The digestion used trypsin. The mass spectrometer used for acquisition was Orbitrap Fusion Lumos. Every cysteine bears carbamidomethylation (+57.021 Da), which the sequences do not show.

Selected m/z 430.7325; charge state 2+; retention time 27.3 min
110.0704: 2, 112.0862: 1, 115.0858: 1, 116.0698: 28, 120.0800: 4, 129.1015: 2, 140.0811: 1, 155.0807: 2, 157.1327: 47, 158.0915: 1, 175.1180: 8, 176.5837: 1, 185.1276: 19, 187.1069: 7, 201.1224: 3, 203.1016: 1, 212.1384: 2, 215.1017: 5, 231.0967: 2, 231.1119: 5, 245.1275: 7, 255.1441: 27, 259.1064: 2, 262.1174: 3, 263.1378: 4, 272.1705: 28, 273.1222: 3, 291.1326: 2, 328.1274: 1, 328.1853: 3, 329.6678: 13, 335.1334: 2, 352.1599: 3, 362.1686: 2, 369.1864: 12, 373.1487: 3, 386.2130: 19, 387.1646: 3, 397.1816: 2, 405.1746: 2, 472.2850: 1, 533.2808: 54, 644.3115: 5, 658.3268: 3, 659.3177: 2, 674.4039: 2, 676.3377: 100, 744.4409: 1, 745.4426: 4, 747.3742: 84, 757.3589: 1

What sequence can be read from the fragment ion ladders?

Neutral precursor mass: 859.450 Da, from m/z 430.7325 at charge 2+.

y series, C-terminal end first, starting from the mass of water plus a proton (19.018):
y1 175.1180: +156.1002 = R
y2 272.1705: +97.0525 = P
y3 386.2130: +114.0425 = N
y4 533.2808: +147.0678 = F
y5 676.3377: +143.0569 = E(+14.02)
y6 747.3742: +71.0365 = A
Subtract the last y ion from the whole peptide (MH+): 113.08 = L/I

b series, N-terminal end first, starting from the mass of a proton (1.007):
b2 185.1276: +184.1203 = a gap that fits A + L/I (order open)
b3 328.1853: +143.0577 = E(+14.02)

Sequence matched: LAE[Methyl]FNPR (theoretical mass 859.455 Da). Telling L from I takes more than these masses.

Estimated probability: 90%
Ion assignments:
- imm(R-NH3), 112.09
- imm(F), 120.08
- a2, 157.13
- y1-NH3, 158.09
- y1, 175.12
- b2, 185.13
- internal-AE[Methyl]-CO, 187.11
- internal-AE[Methyl], 215.10
- y2-NH3, 255.14
- internal-FN, 262.12
- internal-E[Methyl]F-CO, 263.14
- y2, 272.17
- internal-E[Methyl]F-H2O, 273.12
- internal-E[Methyl]F, 291.13
- b3, 328.19
- y5-H2O++, 329.67
- internal-AE[Methyl]F, 362.17
- y3-NH3, 369.19
- y3, 386.21
- internal-E[Methyl]FN-H2O, 387.16
- internal-E[Methyl]FN, 405.17
- y4, 533.28
- y5-H2O, 658.33
- y5-NH3, 659.32
- y5, 676.34
- y6, 747.37